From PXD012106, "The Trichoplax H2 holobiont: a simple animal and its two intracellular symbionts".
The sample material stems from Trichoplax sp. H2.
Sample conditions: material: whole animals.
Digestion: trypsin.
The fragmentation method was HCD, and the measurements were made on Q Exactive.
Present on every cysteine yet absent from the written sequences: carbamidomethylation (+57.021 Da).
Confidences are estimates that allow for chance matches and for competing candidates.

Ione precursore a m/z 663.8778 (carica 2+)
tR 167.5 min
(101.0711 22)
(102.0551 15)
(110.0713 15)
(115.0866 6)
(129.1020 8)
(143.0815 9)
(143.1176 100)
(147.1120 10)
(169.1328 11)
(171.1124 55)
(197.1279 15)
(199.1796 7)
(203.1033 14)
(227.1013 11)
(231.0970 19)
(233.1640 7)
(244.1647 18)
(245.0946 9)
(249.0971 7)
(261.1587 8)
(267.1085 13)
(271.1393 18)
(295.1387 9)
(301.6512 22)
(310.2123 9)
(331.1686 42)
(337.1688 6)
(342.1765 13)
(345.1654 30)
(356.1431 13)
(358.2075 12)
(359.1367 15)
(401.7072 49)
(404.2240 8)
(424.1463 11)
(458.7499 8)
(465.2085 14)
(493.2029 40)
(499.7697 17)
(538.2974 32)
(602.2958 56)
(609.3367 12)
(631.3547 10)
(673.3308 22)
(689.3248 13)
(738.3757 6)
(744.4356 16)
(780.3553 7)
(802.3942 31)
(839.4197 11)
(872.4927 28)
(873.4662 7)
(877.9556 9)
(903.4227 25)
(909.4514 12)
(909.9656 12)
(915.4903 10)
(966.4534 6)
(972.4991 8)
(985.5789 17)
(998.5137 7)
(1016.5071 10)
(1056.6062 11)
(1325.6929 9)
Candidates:
1. AAQALQLNISAAR 0.90
PTMs: none
Molecular formula: C56H99N19O18
Precursor error: -0.4 ppm
Share of listed intensity explained: 14%
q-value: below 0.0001
Assigned peaks:
(101.0711 22) <immonium Q>
(102.0551 15) <unknown>
(110.0713 15) <unknown>
(115.0866 6) <a2>
(129.1020 8) <unknown>
(143.0815 9) <b2>
(143.1176 100) <unknown>
(147.1120 10) <unknown>
(169.1328 11) <unknown>
(171.1124 55) <unknown>
(197.1279 15) <unknown>
(199.1796 7) <unknown>
(203.1033 14) <unknown>
(227.1013 11) <unknown>
(231.0970 19) <unknown>
(233.1640 7) <unknown>
(244.1647 18) <unknown>
(245.0946 9) <unknown>
(249.0971 7) <unknown>
(261.1587 8) <unknown>
(267.1085 13) <unknown>
(271.1393 18) <b3>
(295.1387 9) <unknown>
(301.6512 22) <unknown>
(310.2123 9) <unknown>
(331.1686 42) <unknown>
(337.1688 6) <unknown>
(342.1765 13) <b4>
(345.1654 30) <unknown>
(356.1431 13) <unknown>
(358.2075 12) <unknown>
(359.1367 15) <unknown>
(401.7072 49) <unknown>
(404.2240 8) <y4>
(424.1463 11) <unknown>
(458.7499 8) <unknown>
(465.2085 14) <unknown>
(493.2029 40) <unknown>
(499.7697 17) <unknown>
(538.2974 32) <unknown>
(602.2958 56) <unknown>
(609.3367 12) <unknown>
(631.3547 10) <y6>
(673.3308 22) <unknown>
(689.3248 13) <unknown>
(738.3757 6) <unknown>
(744.4356 16) <y7>
(780.3553 7) <unknown>
(802.3942 31) <unknown>
(839.4197 11) <unknown>
(872.4927 28) <y8>
(873.4662 7) <unknown>
(877.9556 9) <unknown>
(903.4227 25) <unknown>
(909.4514 12) <unknown>
(909.9656 12) <unknown>
(915.4903 10) <unknown>
(966.4534 6) <unknown>
(972.4991 8) <unknown>
(985.5789 17) <y9>
(998.5137 7) <unknown>
(1016.5071 10) <unknown>
(1056.6062 11) <y10>
(1325.6929 9) <unknown>